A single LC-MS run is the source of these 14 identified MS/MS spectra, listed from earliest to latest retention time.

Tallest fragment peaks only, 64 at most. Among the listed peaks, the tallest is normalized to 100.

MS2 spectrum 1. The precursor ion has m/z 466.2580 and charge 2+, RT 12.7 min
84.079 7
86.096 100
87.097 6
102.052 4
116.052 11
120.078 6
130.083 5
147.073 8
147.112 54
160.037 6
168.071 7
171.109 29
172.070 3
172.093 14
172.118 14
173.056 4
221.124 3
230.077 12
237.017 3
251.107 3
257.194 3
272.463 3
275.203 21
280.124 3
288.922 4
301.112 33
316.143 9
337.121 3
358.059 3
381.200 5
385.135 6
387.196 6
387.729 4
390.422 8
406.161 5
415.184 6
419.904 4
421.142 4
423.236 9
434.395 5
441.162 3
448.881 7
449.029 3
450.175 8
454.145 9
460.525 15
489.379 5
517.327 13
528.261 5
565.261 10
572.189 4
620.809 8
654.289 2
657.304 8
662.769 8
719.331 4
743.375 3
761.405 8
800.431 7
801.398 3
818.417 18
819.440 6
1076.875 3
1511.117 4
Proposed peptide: LGEDIEKK (0.98)
PTMs: none
Neutral mass: 930.501 Da
Peak labels: y1 at 147.112, y2 at 275.203, y4 at 517.327, y6 at 761.405, y6^2 at 381.200, y7 at 818.417, b2 at 171.109, b4 at 415.184, b5 at 528.261, b6 at 657.304, y1-NH3 at 130.083, y2-H2O at 257.194, y6-H2O at 743.375, y7-NH3 at 801.398, imm(K-NH3) at 84.079, imm(L/I) at 86.096

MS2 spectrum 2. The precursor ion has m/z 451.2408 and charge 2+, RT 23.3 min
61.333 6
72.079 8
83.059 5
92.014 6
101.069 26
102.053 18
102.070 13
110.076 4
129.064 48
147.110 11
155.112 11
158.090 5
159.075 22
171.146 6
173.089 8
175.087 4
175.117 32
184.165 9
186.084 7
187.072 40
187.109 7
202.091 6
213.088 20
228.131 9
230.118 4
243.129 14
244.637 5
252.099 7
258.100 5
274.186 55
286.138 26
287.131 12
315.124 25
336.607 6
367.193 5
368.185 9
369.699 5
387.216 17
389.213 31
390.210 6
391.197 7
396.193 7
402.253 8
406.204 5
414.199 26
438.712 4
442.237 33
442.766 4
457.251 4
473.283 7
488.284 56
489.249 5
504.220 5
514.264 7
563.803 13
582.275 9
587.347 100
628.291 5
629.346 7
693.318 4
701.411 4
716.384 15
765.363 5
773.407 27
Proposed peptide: GAGEVVDVR (0.99)
PTMs: none
Neutral mass: 900.467 Da
Peak labels: y1 at 175.117, y2 at 274.186, y3 at 389.213, y4 at 488.284, y5 at 587.347, y6 at 716.384, y7 at 773.407, y7^2 at 387.216, b2 at 129.064, b3 at 186.084, b4 at 315.124, b5 at 414.199, b7 at 628.291, b5-H2O at 396.193, a2 at 101.069, a3 at 158.090, a4 at 287.131, prec-H2O^2 at 442.237, internal GE-CO at 159.075, internal GE at 187.072, internal GEV at 286.138, imm(V) at 72.079

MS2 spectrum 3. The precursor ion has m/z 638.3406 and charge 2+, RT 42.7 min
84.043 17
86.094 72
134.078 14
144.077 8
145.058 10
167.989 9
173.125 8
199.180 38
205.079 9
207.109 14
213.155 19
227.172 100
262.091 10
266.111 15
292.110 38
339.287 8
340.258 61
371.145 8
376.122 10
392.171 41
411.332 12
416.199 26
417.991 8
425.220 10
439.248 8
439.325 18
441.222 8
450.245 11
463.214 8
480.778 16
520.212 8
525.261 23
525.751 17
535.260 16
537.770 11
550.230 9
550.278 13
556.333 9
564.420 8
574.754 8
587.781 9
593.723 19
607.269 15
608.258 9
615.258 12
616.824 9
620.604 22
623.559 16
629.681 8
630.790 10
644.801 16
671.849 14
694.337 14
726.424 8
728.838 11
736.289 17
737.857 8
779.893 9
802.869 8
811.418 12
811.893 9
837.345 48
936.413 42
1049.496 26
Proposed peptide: LLIVTEGSAGC(+57.02)R (0.99)
PTMs: carbamidomethylation on C11
Neutral mass: 1274.667 Da
Peak labels: y3 at 392.171, y4 at 463.214, y5 at 550.230, y6 at 607.269, y7 at 736.289, y8 at 837.345, y9 at 936.413, y10 at 1049.496, y10^2 at 525.261, b2 at 227.172, b3 at 340.258, b4 at 439.325, b7 at 726.424, a2 at 199.180, a4 at 411.332, internal GS at 145.058, imm(E-H2O) at 84.043, imm(L/I) at 86.094

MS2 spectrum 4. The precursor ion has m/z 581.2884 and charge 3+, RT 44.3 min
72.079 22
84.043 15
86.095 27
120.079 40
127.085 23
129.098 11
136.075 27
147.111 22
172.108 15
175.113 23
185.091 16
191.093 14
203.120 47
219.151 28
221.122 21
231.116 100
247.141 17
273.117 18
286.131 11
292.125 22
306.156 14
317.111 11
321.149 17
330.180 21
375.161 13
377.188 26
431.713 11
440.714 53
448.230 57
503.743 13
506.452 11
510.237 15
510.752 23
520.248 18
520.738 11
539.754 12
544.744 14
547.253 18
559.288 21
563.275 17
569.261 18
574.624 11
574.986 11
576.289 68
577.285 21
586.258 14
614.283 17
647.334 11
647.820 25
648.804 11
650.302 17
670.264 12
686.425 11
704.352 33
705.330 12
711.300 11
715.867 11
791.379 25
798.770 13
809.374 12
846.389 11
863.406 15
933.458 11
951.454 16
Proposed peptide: MVVSTYQAASGAGAAAMR (0.90)
PTMs: none
Neutral mass: 1740.843 Da
Peak labels: y2 at 306.156, y4 at 448.230, y6 at 576.289, y7 at 647.334, y8 at 704.352, y9 at 791.379, y10^2 at 431.713, y11 at 933.458, b2 at 231.116, b3 at 330.180, b7 at 809.374, b9 at 951.454, b8-NH3 at 863.406, a2 at 203.120, internal SGAG at 273.117, imm(V) at 72.079, imm(Q-NH3) at 84.043, imm(Y) at 136.075

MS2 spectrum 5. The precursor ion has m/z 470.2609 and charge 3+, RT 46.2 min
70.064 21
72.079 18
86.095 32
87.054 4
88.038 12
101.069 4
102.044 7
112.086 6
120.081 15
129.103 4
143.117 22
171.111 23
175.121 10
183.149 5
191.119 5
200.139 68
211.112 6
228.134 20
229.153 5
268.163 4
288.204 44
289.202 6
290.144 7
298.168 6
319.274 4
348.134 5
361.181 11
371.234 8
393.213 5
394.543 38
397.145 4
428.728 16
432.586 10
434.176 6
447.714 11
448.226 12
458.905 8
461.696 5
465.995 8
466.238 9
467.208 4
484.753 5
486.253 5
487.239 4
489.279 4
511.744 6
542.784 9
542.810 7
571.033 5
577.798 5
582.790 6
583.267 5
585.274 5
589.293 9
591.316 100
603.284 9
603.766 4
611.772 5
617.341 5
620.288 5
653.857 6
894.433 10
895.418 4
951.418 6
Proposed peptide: NLPLDARPEDLR (0.90)
PTMs: none
Neutral mass: 1407.761 Da
Peak labels: y1 at 175.121, y2 at 288.204, y6^2 at 393.213, y7^2 at 428.728, y8^2 at 486.253, y9^2 at 542.784, y10^2 at 591.316, y10^3 at 394.543, b2 at 228.134, a1 at 87.054, a2 at 200.139, imm(P) at 70.064, imm(L/I) at 86.095, imm(D) at 88.038, imm(R-NH3) at 112.086

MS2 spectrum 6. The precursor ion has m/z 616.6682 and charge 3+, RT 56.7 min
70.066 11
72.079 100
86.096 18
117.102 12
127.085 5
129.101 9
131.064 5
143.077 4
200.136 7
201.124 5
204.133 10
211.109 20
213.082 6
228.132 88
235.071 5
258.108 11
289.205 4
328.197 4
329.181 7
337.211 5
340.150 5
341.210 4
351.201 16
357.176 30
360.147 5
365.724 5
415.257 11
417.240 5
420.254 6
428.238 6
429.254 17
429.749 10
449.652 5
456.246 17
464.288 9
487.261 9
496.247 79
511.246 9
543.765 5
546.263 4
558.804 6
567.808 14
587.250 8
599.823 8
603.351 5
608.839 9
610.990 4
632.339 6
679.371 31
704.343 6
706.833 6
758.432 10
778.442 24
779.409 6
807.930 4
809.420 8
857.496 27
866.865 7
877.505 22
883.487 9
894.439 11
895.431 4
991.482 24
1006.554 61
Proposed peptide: VLHHTIGVPDFSQELR (0.90)
PTMs: none
Neutral mass: 1846.983 Da
Peak labels: y3 at 417.240, y5 at 632.339, y6 at 779.409, y7 at 894.439, y8 at 991.482, y8^2 at 496.247, b7 at 758.432, b8 at 857.496, b8^2 at 429.254, b11^2 at 608.839, y14-H2O^2 at 809.420, b8-H2O^2 at 420.254, b11-H2O^2 at 599.823, prec-NH3^3 at 610.990, imm(P) at 70.066, imm(V) at 72.079, imm(L/I) at 86.096
Another precursor seems to contribute: VQEVVSQIFGK (2+), giving y2 at 204.133, y3 at 351.201, b3 at 357.176, b4 at 456.246, y4 at 464.288, y7 at 778.442, b8 at 883.487, y9 at 1006.554

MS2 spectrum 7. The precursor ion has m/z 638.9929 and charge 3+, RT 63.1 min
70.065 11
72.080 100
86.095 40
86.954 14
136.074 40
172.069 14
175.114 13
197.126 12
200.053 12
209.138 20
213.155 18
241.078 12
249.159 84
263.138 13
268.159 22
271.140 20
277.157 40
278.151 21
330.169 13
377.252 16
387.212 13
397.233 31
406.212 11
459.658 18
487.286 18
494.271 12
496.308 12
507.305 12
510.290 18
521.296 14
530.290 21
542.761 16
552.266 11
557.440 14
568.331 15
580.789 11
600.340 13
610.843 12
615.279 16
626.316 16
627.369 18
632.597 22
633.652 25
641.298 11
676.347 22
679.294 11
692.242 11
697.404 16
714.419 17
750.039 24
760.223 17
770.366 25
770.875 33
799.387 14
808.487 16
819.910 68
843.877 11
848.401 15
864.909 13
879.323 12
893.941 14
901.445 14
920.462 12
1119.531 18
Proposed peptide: LYVGNLHFNMTEAHLR (0.90)
PTMs: none
Neutral mass: 1913.957 Da
Peak labels: y4 at 496.308, y13^2 at 770.366, y14^2 at 819.910, y15^2 at 901.445, b2 at 277.157, a2 at 249.159, internal VGN at 271.140, imm(V) at 72.080, imm(L/I) at 86.095, imm(Y) at 136.074

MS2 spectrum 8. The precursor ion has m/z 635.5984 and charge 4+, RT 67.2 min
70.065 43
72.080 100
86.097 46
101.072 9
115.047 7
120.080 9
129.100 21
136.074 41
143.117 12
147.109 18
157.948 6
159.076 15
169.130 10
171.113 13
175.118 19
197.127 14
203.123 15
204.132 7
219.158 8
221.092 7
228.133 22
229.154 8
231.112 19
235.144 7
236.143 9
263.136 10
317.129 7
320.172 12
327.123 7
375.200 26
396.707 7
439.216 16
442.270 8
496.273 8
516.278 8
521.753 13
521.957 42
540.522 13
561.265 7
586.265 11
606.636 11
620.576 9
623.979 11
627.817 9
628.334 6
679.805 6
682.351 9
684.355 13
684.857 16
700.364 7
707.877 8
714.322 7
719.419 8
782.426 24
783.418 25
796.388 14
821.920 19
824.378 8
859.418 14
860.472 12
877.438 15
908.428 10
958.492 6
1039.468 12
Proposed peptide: VASIASQYGVPVIADGGISNSGHIVK (0.90)
PTMs: none
Neutral mass: 2538.364 Da
Peak labels: y13^2 at 627.817, y14^2 at 684.355, y16^2 at 782.426, y16^3 at 521.957, y18^2 at 860.472, y19^3 at 628.334, b2 at 171.113, b5 at 442.270, b9 at 877.438, y2-NH3 at 229.154, b9-H2O at 859.418, b10-H2O at 958.492, a2 at 143.117, internal AS at 159.076, internal VP at 197.127, internal YG at 221.092, internal GGI at 228.133, internal PVIAD at 496.273, imm(P) at 70.065, imm(V) at 72.080, imm(L/I) at 86.097, imm(Q) at 101.072, imm(Y) at 136.074, y14^2 13C at 684.857

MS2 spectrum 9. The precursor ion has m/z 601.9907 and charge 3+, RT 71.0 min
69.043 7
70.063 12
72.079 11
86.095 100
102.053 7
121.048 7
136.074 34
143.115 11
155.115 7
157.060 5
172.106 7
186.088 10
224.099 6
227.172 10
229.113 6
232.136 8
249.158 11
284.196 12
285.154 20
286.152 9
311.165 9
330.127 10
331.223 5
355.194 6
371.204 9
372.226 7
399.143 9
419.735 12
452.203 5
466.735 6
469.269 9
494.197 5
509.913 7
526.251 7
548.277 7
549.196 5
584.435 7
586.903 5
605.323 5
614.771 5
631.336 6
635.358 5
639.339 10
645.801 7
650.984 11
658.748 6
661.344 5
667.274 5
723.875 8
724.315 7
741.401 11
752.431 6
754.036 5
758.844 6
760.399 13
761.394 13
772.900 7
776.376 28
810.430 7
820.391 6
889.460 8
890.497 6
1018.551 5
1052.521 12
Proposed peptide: NAVPGSILYLDGNLETK (0.90)
PTMs: none
Neutral mass: 1802.950 Da
Peak labels: y6 at 661.344, y7 at 776.376, y8 at 889.460, y9 at 1052.521, y14^2 at 760.399, b2 at 186.088, b3 at 285.154, b7 at 639.339, b8 at 752.431, y11-NH3^2 at 631.336, internal PGSI at 355.194, imm(P) at 70.063, imm(V) at 72.079, imm(L/I) at 86.095, imm(E) at 102.053, imm(Y) at 136.074

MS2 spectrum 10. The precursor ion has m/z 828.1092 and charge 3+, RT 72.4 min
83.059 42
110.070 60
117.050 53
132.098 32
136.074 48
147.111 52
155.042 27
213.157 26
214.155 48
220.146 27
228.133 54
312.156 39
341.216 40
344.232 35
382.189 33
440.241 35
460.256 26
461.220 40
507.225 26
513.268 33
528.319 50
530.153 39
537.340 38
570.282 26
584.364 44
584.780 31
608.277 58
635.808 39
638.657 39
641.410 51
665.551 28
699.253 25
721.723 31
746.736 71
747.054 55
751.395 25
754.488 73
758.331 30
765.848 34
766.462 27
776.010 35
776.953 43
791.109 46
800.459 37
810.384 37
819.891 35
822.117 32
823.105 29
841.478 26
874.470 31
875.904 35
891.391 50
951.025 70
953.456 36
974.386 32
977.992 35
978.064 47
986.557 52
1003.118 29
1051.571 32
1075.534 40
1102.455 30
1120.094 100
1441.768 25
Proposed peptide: LMHEAGYEIGNLDATLILQRPK (0.90)
PTMs: none
Neutral mass: 2481.306 Da
Peak labels: y1 at 147.111, y4 at 528.319, y5 at 641.410, y6 at 754.488, y17^2 at 951.025, y18^2 at 986.557, y20^3 at 746.736, b3 at 382.189, b11^2 at 608.277, b18^2 at 977.992, b20^2 at 1120.094, prec-H2O^3 at 822.117, imm(H) at 110.070, imm(Y) at 136.074

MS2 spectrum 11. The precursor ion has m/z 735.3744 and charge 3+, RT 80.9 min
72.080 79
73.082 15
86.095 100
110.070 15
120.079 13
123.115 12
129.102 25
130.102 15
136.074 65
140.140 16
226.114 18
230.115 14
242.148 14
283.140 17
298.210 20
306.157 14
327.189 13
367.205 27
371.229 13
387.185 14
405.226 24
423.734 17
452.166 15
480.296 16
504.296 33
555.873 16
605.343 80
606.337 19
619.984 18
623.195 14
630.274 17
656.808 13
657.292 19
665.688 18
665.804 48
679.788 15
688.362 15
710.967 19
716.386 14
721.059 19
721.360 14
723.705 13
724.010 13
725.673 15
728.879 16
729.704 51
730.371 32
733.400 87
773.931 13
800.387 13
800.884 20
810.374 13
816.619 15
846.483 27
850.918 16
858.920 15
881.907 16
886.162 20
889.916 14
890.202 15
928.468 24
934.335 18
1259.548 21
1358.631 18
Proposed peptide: LKEYFENYGDVLQTVVMR (0.90)
PTMs: none
Neutral mass: 2203.101 Da
Peak labels: y2 at 306.157, y3 at 405.226, y4 at 504.296, y5 at 605.343, y6 at 733.400, y6^2 at 367.205, y7 at 846.483, b3 at 371.229, b10 at 1259.548, b10^2 at 630.274, b11 at 1358.631, b13^2 at 800.387, b14^2 at 850.918, y6-NH3 at 716.386, prec-NH3^3 at 729.704, internal QT at 230.115, internal LQ at 242.148, imm(V) at 72.080, imm(L/I) at 86.095, imm(F) at 120.079, imm(Y) at 136.074, imm(V) 13C at 73.082, b13^2 13C at 800.884

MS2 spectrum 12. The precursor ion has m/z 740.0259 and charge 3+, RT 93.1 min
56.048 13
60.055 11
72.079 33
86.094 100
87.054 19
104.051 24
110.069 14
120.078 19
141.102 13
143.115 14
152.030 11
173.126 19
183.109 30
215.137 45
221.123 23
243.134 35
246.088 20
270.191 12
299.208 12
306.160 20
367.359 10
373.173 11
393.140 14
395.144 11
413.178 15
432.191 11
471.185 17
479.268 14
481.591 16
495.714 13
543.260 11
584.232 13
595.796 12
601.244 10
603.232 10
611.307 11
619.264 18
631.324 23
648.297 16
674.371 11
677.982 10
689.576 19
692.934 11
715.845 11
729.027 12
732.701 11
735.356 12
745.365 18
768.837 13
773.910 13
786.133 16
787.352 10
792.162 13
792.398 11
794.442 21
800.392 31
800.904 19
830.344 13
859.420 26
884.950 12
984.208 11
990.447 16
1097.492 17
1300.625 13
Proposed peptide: EIMNMPAIQSLMNNPDLMR (0.99)
PTMs: none
Neutral mass: 2217.056 Da
Peak labels: y2 at 306.160, y5 at 631.324, y6 at 745.365, y7 at 859.420, y8 at 990.447, y10^2 at 595.796, y14^2 at 800.392, b2 at 243.134, b5 at 619.264, b7 at 787.352, y9-H2O^2 at 543.260, y11-H2O at 1300.625, b4-NH3 at 471.185, b5-H2O at 601.244, b10-H2O at 1097.492, a2 at 215.137, imm(L/I) at 86.094, imm(M) at 104.051

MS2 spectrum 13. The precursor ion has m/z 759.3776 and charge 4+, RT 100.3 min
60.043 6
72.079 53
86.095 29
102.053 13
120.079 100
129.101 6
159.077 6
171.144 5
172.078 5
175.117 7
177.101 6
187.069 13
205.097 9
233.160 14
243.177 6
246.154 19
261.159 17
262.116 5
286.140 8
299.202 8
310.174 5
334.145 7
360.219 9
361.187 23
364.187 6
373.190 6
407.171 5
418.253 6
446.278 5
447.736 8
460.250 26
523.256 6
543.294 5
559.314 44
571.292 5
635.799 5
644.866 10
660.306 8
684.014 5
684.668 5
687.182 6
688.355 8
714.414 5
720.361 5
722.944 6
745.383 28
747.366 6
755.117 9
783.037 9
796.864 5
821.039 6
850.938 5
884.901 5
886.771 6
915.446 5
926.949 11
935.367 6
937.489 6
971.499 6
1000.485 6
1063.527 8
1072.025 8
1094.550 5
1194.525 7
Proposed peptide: LFVGGLSFGTDDQSLKDAFSGFGEVVDAR (0.90)
PTMs: none
Neutral mass: 3033.481 Da
Peak labels: y1 at 175.117, y2 at 246.154, y3 at 361.187, y4 at 460.250, y5 at 559.314, y6 at 688.355, y7 at 745.383, y7^2 at 373.190, b2 at 261.159, b11 at 1094.550, b21^2 at 1072.025, y7-H2O^2 at 364.187, b21-NH3^2 at 1063.527, prec-NH3^4 at 755.117, internal GT at 159.077, internal FG-CO at 177.101, internal DA at 187.069, internal FG at 205.097, internal GFG at 262.116, internal GEV at 286.140, imm(S) at 60.043, imm(V) at 72.079, imm(L/I) at 86.095, imm(F) at 120.079

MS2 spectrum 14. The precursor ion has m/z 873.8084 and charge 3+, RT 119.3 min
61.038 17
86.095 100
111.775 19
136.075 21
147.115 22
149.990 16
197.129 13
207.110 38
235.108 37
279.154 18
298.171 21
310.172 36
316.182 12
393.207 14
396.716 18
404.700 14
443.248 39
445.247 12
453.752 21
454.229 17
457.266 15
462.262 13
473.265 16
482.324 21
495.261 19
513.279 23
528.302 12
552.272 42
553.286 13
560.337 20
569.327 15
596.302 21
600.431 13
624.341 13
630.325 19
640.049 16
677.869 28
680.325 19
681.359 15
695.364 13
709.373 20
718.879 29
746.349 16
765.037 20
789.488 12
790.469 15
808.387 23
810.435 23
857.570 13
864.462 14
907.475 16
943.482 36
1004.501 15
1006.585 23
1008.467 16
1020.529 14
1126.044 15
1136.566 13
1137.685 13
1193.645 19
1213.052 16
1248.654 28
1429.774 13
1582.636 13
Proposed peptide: AYPLADAQLTITILDLVQQGANYK (0.99)
PTMs: none
Neutral mass: 2618.403 Da
Peak labels: y1 at 147.115, y2 at 310.172, y4 at 495.261, y5 at 552.272, y6 at 680.325, y7 at 808.387, y7^2 at 404.700, y8 at 907.475, y8^2 at 454.229, y9 at 1020.529, y11 at 1248.654, b2 at 235.108, b4 at 445.247, b9 at 943.482, a2 at 207.110, internal TIT at 316.182, internal TILD at 443.248, internal PLADAQ at 596.302, imm(L/I) at 86.095, imm(Y) at 136.075

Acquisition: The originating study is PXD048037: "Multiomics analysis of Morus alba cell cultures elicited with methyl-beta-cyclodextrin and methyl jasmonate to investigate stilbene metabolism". Source organism: Morus alba. Experimental condition: material: suspension culture cells; extract: total protein, phenol extraction, tryptic digest. The proteins underwent trypsin digestion. Note that the data were acquired on 6550 iFunnel Q-TOF LC/MS with CID fragmentation.